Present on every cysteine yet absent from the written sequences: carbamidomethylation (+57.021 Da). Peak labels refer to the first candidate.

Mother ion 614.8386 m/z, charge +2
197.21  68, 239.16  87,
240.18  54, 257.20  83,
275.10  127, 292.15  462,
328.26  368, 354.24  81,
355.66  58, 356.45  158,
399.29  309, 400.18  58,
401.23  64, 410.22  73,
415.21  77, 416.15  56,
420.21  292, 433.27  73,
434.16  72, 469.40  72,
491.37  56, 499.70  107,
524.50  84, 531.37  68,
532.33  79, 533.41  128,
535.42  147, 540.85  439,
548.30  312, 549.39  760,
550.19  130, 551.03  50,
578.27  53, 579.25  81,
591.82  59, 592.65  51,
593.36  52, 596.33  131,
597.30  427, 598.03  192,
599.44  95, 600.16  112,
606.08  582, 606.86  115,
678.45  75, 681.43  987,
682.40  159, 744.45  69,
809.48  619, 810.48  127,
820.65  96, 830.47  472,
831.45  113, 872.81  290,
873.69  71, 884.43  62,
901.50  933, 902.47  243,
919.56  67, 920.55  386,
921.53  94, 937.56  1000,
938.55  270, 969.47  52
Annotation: 275.10 (b2-NH3), 292.15 (b2), 328.26 (y3), 399.29 (y4), 400.18 (y4 M+1), 420.21 (b3), 469.40 (y9++), 531.37 (b4-NH3), 533.41 (y10++), 548.30 (b4), 549.39 (b10++), 606.08 (prec-H2O++), 681.43 (y7), 682.40 (y7 M+1), 809.48 (y8), 810.48 (y8 M+1), 830.47 (b7), 831.45 (b7 M+1), 884.43 (b8-NH3), 901.50 (b8), 902.47 (b8 M+1), 919.56 (y9-H2O), 920.55 (y9-NH3), 921.53 (y9-NH3 M+1), 937.56 (y9), 938.55 (y9 M+1)
Possible identities:
#1 YQQKPGQAPVL: high
Modified residues: none
Molecular formula: C56H89N15O16
Monoisotopic mass: 1227.6612 Da
Matched intensity: 69%
Bonds covered: 7 of 10
Neutral mass: 1227.663 Da

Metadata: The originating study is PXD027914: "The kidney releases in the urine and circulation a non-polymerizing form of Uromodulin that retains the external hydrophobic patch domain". Organism of origin: Homo sapiens. Sample details: method: Orbitrap Fusion Lumos, chymotrypsin digest, CID. The digesting enzyme was chymotrypsin. Ions fragmented via CID. Fragment masses are of low resolution, good to about 0.5 m/z.